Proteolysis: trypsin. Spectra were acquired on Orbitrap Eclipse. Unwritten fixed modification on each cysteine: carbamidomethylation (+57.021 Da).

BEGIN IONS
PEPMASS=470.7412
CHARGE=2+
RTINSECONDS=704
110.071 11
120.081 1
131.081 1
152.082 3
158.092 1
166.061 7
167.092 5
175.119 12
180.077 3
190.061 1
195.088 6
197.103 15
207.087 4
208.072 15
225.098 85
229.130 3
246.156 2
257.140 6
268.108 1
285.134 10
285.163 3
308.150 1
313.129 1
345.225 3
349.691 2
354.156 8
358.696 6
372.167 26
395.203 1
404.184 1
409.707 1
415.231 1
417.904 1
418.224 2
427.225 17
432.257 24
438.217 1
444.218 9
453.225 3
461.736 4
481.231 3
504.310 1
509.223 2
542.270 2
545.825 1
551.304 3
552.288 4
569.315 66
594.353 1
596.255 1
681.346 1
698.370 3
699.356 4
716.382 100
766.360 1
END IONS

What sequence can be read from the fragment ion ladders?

Taking the precursor at m/z 470.7412 with its charge of 2+, we get a neutral mass of 939.468 Da.

y series from the C-terminal end, starting value H2O + H+ (19.018):
y1 175.119: +156.101 = R
y2 246.156: +71.037 = A
y3 345.225: +99.069 = V
y4 432.257: +87.032 = S
y5 569.315: +137.058 = H
y6 716.382: +147.067 = F
From the last y ion up to MH+: 224.09 = maybe H + S; order not shown

Reading the b ions from the N-terminus, with a proton (1.007) as the start:
b2 225.098: +224.091 = maybe H + S; order not shown
b3 372.167: +147.069 = F
b4 509.223: +137.056 = H
b5 596.255: +87.032 = S
b7 766.360: +170.105 = maybe A + V, or G + L/I; order not shown
The whole peptide (MH+ - H2O) lies 156.10 above the last b ion, matching R

Result: (224.091 Da)FHSVAR, incomplete where a mass is shown.

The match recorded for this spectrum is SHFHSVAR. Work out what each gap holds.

SH accounts for the 224.091 gap (calc. 224.091).
The whole peptide comes to 939.467 Da, against 939.468 measured.

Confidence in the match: 99%
Interpreted peaks: imm H (110.071), imm F (120.081), y1-NH3 (158.092), y1 (175.119), a2 (197.103), b2-H2O (207.087), b2 (225.098), y2-NH3 (229.130), y2 (246.156), internal HF-CO (257.140), internal HF (285.134), y5^2+ (285.163), y3 (345.225), y6-H2O^2+ (349.691), b3-H2O (354.156), y6^2+ (358.696), b3 (372.167), internal HSVA (395.203), y4-NH3 (415.231), y7-H2O^2+ (418.224), y7^2+ (427.225), y4 (432.257), parent-H2O^2+ (461.736), a4 (481.231), b4 (509.223), y5-H2O (551.304), y5-NH3 (552.288), y5 (569.315), b5 (596.255), y6-H2O (698.370), y6-NH3 (699.356), y6 (716.382), b7 (766.360)